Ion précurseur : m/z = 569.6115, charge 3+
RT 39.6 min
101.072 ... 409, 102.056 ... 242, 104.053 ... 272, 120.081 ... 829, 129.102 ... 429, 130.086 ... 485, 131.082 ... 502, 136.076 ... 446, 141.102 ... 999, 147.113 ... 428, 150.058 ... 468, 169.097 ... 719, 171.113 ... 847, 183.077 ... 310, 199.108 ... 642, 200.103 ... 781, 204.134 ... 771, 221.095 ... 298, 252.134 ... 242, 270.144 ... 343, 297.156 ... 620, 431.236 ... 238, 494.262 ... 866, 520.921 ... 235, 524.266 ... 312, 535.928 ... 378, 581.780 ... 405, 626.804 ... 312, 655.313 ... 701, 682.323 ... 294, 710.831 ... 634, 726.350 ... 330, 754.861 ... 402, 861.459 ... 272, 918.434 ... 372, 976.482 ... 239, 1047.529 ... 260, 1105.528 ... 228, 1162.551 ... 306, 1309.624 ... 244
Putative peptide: TPAQFDADE[Carbamidomethyl]LRGAMK (low) or TPAQFDADELRGAM[Carbamidomethyl]K (very low)
Peak assignments (top candidate):
| m/z | ion |
|---|---|
| 141.102 | int PA-CO |
| 171.113 | a2 |
| 120.081 | immonium F |
| 200.103 | int AQ |
| 169.097 | int PA |
| 655.313 | y11++ |
| 199.108 | b2 |
| 710.831 | y12-NH3++ |
| 297.156 | int PAQ |
| 130.086 | y1-NH3 |
| 129.102 | y1-H2O |
| 147.113 | y1 |
| 101.072 | immonium Q |
| 581.780 | y10++ |
| 754.861 | y13++ |
| 535.928 | y14+++ |
| 270.144 | b3 |
| 524.266 | y9++ |
| 1162.551 | y10 |
| 104.053 | immonium M |
| 861.459 | y7 |
| 1047.529 | y9 |
| 1309.624 | y11 |
| 252.134 | b3-H2O |
| 976.482 | y8 |
| 431.236 | y7++ |

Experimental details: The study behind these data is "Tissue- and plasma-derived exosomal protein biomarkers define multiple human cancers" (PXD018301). Species listed for the study: Homo sapiens and Mus musculus. Enzymatic digestion was performed using trypsin. The spectra were recorded with HCD fragmentation.